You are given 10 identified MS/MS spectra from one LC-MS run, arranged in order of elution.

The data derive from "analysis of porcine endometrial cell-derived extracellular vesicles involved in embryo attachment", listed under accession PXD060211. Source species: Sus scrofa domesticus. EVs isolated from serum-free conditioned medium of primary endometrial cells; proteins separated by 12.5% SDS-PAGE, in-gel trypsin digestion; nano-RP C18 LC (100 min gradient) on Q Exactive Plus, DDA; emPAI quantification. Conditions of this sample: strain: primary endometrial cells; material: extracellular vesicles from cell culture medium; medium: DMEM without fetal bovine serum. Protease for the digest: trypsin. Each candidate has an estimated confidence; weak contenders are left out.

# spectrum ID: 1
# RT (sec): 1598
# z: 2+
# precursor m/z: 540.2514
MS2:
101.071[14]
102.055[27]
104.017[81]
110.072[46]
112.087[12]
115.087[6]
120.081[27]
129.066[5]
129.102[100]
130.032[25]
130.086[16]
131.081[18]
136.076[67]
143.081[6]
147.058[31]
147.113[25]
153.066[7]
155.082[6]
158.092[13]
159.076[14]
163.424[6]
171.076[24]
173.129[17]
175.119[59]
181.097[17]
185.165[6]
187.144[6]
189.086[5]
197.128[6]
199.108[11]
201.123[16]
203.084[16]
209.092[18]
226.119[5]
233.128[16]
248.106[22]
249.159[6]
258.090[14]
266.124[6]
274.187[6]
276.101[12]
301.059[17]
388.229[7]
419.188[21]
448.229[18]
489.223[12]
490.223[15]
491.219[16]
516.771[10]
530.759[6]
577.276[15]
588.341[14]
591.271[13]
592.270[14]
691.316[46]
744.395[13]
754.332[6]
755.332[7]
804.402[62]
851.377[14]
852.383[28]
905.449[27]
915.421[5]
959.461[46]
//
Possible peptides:
1. C[+71.0371]TLNEC[+71.0371]VR: 90%
What each peak is:
Imm-E	102.055
Imm-R-NH3	112.087
a1	147.058
y1-NH3	158.092
y1	175.119
a2	248.106
b2-H2O	258.090
y2	274.187
b2	276.101
y3	448.229
y4	577.276
y5	691.316
y6	804.402
y7	905.449

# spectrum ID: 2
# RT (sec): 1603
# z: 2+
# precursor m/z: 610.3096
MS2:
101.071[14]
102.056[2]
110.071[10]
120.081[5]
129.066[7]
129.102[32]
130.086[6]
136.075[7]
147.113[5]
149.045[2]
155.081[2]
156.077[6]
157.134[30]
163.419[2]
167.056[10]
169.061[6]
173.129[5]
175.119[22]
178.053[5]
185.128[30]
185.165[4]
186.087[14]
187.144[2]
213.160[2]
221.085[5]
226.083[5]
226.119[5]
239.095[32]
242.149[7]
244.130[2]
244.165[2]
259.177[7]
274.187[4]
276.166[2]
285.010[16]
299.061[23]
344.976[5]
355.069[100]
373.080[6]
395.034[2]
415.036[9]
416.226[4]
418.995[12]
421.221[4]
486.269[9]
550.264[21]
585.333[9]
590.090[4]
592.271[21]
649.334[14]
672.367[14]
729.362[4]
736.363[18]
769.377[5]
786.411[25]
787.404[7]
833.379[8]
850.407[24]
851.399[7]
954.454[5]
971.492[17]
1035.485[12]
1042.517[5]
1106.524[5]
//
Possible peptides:
1. LAGQNSVEM[+15.9949]VR: 99%
Order not fixed by the main ion series: none
What each peak is:
Imm-Q	101.071
Imm-E	102.056
a2	157.134
y1	175.119
b2	185.128
b3	242.149
y2	274.187
y3	421.221
y4-CH4SO	486.269
y4	550.264
y5-CH4SO	585.333
y5	649.334
y6-CH4SO	672.367
y6	736.363
y7-CH4SO	786.411
y7-NH3	833.379
y7	850.407
y9-CH4SO	971.492
y9	1035.485
y10	1106.524

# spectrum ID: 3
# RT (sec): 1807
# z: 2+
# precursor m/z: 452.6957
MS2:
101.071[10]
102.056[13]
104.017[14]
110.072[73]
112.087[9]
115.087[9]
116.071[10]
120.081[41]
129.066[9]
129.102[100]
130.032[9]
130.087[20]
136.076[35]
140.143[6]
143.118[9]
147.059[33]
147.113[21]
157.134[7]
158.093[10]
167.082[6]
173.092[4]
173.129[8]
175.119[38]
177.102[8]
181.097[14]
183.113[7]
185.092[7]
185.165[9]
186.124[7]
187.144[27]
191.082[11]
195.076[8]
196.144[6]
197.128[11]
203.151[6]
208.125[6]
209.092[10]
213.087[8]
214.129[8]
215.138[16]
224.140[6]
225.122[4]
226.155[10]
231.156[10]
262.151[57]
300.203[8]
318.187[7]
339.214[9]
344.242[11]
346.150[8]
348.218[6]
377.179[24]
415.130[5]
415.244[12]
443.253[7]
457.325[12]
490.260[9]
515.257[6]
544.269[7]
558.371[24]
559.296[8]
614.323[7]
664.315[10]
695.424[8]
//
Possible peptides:
1. [-17.0265]-QEC[+71.0371]LDSR: 90%
Protein: Proteasome subunit alpha type (PSMA1, A0A8D1HZD4)
What each peak is:
Imm-Q	101.071
Imm-E	102.056
Imm-R-NH3	112.087
y1-NH3	158.093
y1	175.119
a2	213.087
y2	262.151
y3	377.179
b3	415.130
y4	490.260
y5	664.315

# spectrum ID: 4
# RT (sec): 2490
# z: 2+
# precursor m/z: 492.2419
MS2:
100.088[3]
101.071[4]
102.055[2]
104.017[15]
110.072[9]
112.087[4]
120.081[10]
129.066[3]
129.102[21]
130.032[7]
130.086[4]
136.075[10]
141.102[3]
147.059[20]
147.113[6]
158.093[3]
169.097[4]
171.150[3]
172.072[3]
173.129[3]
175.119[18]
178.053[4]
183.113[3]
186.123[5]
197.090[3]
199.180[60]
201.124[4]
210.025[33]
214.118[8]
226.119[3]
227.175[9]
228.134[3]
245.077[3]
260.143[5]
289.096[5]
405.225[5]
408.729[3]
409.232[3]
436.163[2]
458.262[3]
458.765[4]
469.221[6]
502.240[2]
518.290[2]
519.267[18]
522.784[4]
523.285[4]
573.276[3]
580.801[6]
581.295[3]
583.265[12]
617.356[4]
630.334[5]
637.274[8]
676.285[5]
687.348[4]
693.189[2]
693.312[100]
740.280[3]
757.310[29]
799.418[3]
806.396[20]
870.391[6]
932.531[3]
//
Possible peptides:
1. LLC[+71.0371]NFM[+15.9949]R: 90%
Protein: Proteasome subunit alpha type (PSMA1, A0A8D1HZD4)
What each peak is:
Imm-R-NH3	112.087
Imm-F	120.081
y1-NH3	158.093
y1	175.119
a2	199.180
b2	227.175
y3-CH4SO	405.225
int(C[+71.0371]NF)	436.163
y3	469.221
y4-CH4SO	519.267
y4	583.265
y5-CH4SO	693.312
y5-NH3	740.280
y5	757.310
y6-CH4SO	806.396
y6	870.391

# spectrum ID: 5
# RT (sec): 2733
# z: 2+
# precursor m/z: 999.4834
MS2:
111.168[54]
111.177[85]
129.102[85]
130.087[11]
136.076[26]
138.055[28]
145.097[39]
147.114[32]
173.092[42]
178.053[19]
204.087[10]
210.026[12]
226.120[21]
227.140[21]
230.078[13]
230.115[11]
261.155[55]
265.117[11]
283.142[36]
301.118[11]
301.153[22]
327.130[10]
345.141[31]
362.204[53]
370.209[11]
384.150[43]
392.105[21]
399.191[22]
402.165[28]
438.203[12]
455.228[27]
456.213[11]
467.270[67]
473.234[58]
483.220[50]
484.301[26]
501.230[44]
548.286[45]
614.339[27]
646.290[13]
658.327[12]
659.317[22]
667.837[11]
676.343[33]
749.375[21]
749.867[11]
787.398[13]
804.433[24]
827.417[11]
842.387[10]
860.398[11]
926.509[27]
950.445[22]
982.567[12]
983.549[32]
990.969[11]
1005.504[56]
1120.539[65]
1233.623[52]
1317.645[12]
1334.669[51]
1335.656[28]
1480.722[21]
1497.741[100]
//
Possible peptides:
1. TAGDGVYTLDSNKQWTNK: 99%
Order not fixed by the main ion series: T1-A2, S11-N12
What each peak is:
y1-H2O	129.102
y1-NH3	130.087
Imm-Y	136.076
a2	145.097
y1	147.114
b2	173.092
int(GDG)	230.078
b3	230.115
y2	261.155
int(YT)	265.117
b4-H2O	327.130
b4	345.141
y3	362.204
b5-H2O	384.150
b5	402.165
a6	473.234
b6-H2O	483.220
b6	501.230
y4	548.286
b7-H2O	646.290
y5-H2O	658.327
y5-NH3	659.317
y11++	667.837
y5	676.343
y12++	749.375
y6-NH3	787.398
y6	804.433
y14++	827.417
b9-H2O	860.398
precursor-NH3++	990.969
y8	1005.504
y9	1120.539
y10	1233.623
y11-NH3	1317.645
y11	1334.669
y12-NH3	1480.722
y12	1497.741

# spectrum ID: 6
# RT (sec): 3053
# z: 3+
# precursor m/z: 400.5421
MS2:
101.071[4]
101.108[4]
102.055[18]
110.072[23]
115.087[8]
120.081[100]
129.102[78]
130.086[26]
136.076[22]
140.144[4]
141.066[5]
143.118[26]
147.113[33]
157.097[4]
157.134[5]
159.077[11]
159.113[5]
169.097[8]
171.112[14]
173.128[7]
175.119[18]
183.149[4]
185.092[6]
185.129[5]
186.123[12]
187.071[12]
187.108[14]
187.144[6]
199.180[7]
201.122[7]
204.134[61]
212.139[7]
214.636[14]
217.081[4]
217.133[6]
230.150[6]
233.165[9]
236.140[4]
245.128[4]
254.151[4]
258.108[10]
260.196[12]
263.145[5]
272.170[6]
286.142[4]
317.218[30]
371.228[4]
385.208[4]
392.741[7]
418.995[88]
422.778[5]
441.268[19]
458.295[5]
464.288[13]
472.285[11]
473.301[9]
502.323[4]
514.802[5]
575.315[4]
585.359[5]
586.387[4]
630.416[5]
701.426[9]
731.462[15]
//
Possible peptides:
1. M[+15.9949]KPFSEFLGK: 90%
Order not fixed by the main ion series: M1-E6
What each peak is:
Imm-K	101.108
Imm-E	102.055
Imm-F	120.081
y1-H2O	129.102
y1-NH3	130.086
y1	147.113
y3++	159.113
y2-H2O	186.123
y2-NH3	187.108
y2	204.134
b2-CH4SO	212.139
y3	317.218
y4	464.288
y5-H2O	575.315

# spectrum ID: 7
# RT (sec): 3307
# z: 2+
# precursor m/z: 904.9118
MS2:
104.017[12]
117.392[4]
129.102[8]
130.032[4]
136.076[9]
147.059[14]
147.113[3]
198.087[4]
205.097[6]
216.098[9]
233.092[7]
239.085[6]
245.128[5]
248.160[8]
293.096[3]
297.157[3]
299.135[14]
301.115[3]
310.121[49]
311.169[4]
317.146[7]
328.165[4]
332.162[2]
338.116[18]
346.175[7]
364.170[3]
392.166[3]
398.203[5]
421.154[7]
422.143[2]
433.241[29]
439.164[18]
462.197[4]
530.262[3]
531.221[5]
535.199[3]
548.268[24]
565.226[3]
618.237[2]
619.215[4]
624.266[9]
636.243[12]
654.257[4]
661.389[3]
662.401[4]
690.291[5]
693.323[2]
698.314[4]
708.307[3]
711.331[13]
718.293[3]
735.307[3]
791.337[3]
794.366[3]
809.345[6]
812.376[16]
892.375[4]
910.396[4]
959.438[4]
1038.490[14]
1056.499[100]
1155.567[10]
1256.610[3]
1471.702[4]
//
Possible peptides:
1. C[+71.0371]YTNTVPFTYDGQTK: 90%
Protein: Joining chain of multimeric IgA and IgM (JCHAIN, A0A8D0VP72)
What each peak is:
y1-H2O	129.102
Imm-Y	136.076
a1	147.059
y1	147.113
int(TN-H2O)	198.087
int(TN)	216.098
int(PF)	245.128
y2	248.160
int(TNT-H2O)	299.135
int(DGQ)	301.115
a2	310.121
int(TNT)	317.146
int(PFT-H2O)	328.165
b2	338.116
int(PFT)	346.175
b3-H2O	421.154
y4	433.241
b3	439.164
y5-H2O	530.262
b4-H2O	535.199
y5	548.268
int(PFTYD)	624.266
b5-H2O	636.243
b5	654.257
y6-H2O	693.323
y6	711.331
b6-H2O	735.307
y7-H2O	794.366
y7	812.376
y8	959.438
y9-H2O	1038.490
y9	1056.499
y10	1155.567
y11	1256.610
y13	1471.702

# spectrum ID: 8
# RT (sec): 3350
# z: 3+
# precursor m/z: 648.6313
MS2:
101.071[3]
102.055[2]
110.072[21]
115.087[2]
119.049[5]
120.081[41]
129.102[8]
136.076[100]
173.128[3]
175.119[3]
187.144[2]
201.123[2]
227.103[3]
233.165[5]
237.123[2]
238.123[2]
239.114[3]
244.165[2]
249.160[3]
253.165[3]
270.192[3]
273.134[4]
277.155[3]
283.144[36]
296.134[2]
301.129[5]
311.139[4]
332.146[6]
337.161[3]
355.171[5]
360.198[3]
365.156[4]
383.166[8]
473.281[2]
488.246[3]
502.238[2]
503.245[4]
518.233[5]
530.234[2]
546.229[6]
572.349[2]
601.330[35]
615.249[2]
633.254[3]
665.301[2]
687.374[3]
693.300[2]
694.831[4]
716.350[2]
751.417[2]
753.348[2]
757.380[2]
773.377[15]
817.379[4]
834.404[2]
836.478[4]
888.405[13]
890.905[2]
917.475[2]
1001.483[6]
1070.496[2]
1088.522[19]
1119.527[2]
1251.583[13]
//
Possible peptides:
1. YFSGTHYSLDGDLRPES: 99%
Order not fixed by the main ion series: S3-T5, P15-S17
What each peak is:
Imm-E	102.055
Imm-H	110.072
Imm-F	120.081
Imm-Y	136.076
int(SL-CO)	173.128
int(SL)	201.123
int(PE)	227.103
int(TH)	239.114
int(LR)	270.192
int(HY-CO)	273.134
a2	283.144
int(GTH)	296.134
int(HY)	301.129
b2	311.139
y3	332.146
int(SGTH)	383.166
y4	488.246
y5	601.330
a6	665.301
b6	693.300
y12++	694.831
y6	716.350
y7	773.377
y15++	817.379
y8	888.405
y16++	890.905
y9	1001.483
y10	1088.522
y11	1251.583

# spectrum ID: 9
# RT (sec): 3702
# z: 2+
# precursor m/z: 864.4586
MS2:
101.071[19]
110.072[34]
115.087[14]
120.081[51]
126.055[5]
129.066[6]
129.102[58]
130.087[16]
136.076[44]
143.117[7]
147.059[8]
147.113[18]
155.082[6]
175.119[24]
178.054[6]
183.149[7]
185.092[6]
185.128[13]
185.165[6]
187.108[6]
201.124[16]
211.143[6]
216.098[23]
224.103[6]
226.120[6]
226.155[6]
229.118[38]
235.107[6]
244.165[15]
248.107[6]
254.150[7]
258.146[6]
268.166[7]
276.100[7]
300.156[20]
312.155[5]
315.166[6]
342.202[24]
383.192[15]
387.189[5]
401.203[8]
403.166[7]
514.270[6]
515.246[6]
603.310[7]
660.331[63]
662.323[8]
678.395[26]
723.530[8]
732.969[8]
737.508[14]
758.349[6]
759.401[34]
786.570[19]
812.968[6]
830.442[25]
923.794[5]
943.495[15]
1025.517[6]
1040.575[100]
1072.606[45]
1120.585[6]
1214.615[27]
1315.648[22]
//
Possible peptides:
1. IDLATC[+71.0371]PLAVGAQQEK: 90%
What each peak is:
Imm-Q	101.071
y1-H2O	129.102
y1-NH3	130.087
y1	147.113
a2	201.124
b2	229.118
y2-H2O	258.146
int(DLA)	300.156
b3	342.202
y3-NH3	387.189
int(DLAT)	401.203
y4-NH3	515.246
y5	603.310
y6	660.331
y7	759.401
y8	830.442
y10	1040.575
y11	1214.615

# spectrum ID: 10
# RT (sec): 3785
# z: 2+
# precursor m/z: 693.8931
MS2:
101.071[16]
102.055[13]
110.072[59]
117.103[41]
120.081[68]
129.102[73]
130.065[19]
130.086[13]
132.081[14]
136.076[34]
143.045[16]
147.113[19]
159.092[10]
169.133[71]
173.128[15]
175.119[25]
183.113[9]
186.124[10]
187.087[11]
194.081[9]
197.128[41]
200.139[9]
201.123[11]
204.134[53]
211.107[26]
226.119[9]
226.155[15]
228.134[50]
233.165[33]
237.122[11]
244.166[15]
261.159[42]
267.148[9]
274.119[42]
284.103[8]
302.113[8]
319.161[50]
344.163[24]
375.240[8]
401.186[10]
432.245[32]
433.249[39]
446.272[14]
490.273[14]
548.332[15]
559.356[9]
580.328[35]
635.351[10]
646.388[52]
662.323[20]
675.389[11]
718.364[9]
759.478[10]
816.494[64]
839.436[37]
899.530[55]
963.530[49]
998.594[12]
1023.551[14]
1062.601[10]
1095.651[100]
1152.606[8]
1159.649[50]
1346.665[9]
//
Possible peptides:
1. VQPVM[+15.9949]GISLALSR: 99%
Order not fixed by the main ion series: V1-Q2, L11-S12
What each peak is:
Imm-Q	101.071
y1	175.119
a2	200.139
b2-NH3	211.107
b2	228.134
int(PVM[+15.9949])	344.163
y3	375.240
int(PVM[+15.9949]G)	401.186
y4	446.272
y11-CH4SO++	548.332
y5	559.356
y11++	580.328
y12-H2O++	635.351
y6	646.388
y7	759.478
y8	816.494
y9-CH4SO	899.530
y9	963.530
y10-CH4SO	998.594
y10	1062.601
y11-CH4SO	1095.651
y11	1159.649